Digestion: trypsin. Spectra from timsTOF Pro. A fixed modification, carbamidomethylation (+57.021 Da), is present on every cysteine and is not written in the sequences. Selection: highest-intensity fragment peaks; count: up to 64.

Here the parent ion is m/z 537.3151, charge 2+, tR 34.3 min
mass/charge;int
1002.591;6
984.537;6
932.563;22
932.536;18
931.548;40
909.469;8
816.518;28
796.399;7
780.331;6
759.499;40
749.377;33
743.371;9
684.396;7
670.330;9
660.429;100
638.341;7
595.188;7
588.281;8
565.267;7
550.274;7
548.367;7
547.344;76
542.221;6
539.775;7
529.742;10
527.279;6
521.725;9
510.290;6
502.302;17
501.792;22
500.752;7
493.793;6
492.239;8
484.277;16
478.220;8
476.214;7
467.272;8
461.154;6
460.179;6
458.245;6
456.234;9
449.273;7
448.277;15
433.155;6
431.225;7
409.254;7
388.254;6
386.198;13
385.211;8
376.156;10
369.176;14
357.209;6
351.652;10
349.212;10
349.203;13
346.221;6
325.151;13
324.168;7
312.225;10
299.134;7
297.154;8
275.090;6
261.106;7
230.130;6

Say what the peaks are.
y3 = 349.212 | internal-N[Deamidated]GVI = 385.211 | y4 = 448.277 | y10(2+) = 501.792 | b6 = 527.279 | y5 = 547.344 | y6 = 660.429 | y7 = 759.499 | y8 = 816.518 | y9 = 931.548 | y10 = 1002.591

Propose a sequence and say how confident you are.
* AAN[Deamidated]GVIVVTTK (high)